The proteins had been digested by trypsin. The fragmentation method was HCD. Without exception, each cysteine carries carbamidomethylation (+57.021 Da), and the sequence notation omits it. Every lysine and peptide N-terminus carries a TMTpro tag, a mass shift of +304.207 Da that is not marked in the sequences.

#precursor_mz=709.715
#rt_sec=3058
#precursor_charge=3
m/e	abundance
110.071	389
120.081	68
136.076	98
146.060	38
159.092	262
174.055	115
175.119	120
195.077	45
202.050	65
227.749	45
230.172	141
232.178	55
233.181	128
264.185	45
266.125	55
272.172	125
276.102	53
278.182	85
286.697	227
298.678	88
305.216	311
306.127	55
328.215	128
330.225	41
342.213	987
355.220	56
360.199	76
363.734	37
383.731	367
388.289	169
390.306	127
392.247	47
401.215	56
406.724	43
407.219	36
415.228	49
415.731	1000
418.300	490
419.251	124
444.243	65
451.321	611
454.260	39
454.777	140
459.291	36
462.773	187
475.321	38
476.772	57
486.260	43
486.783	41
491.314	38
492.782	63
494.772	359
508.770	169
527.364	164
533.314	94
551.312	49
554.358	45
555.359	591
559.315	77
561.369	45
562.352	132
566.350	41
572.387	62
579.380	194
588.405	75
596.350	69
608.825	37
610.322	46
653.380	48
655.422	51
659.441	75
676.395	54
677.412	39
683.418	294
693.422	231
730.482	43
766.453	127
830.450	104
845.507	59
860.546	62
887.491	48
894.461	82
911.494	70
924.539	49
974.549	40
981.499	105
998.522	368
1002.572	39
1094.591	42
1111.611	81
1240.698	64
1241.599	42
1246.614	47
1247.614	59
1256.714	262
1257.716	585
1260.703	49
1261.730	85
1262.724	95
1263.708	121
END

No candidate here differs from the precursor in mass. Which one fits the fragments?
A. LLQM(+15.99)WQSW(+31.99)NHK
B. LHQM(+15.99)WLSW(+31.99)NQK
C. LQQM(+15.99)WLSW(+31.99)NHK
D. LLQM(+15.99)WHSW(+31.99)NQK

Candidate B. Totals of matched b and y ions: 3 for A, 15 for B, 2 for C and 8 for D.

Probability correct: 90%
Fragment matches: y(1) (451.321), y(2) (579.380), y(3) (693.422), y(4) (911.494), y(5) (998.522), y(6) (1111.611), b(1) (418.300), b(2) (555.359), b(2)++ (278.182), b(3) (683.418), b(3)++ (342.213), b(4) (830.450), b(4)++ (415.731), b(5)++ (508.770), b(7)++ (608.825), y(2)-H2O (561.369), y(2)-NH3 (562.352), y(3)-NH3 (676.395), y(4)-NH3 (894.461), y(5)-NH3 (981.499), y(6)-NH3 (1094.591), b(4)-CH4SO (766.453), b(4)-H2O++ (406.724), b(4)-NH3++ (407.219), a(1) (390.306), a(2) (527.364), a(3) (655.422), int. HQ (266.125), int. QM(+15.99) (276.102), imm. H (110.071), imm. W (159.092), tag ion (305.216)